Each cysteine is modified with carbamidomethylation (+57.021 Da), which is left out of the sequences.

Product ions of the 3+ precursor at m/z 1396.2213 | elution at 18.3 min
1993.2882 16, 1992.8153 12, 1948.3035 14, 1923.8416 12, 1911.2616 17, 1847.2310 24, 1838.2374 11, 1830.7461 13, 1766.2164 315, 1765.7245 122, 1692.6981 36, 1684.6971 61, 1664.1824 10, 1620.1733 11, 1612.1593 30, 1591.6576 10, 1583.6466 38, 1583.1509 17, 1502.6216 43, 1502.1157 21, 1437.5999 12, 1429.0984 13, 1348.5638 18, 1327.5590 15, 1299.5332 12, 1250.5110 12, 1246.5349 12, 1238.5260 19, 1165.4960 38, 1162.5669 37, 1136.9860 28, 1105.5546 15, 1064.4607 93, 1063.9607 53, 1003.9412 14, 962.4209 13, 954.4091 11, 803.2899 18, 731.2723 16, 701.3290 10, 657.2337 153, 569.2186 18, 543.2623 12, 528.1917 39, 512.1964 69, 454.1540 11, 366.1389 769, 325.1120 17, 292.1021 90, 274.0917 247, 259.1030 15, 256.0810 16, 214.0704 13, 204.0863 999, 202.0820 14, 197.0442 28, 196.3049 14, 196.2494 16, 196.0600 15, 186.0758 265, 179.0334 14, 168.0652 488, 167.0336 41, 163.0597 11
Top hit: NSGLYTCQAN[Glycan:HexNAc5Hex5Fuc1NeuAc1]NSASGHSR (90%)
Formula: C162H260N34O92S
Precursor error: -0.3 ppm
Explained intensity: 74%
Neutral mass: 4185.642 Da
Labelled peaks:
  168.0652 ox HexNAc-2H2O
  186.0758 ox HexNAc-H2O
  202.0820 b2
  204.0863 ox HexNAc
  259.1030 b3
  274.0917 ox NeuAc-H2O
  292.1021 ox NeuAc
  366.1389 ox HexHexNAc
  512.1964 ox HexHexNAcFuc
  528.1917 ox Hex2HexNAc
  543.2623 y5
  657.2337 ox HexHexNAcNeuAc
  701.3290 y7
  962.4209 Y0^2
  1063.9607 Y1^2
  1064.4607 Y1^2 M+1
  1136.9860 Y1+Fuc^2
  1165.4960 Y2^2
  1238.5260 Y2+Fuc^2
  1246.5349 Y3^2
  1327.5590 Y4^2
  1923.8416 Y0

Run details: Proteins were digested with trypsin. Note that fragmentation was by HCD.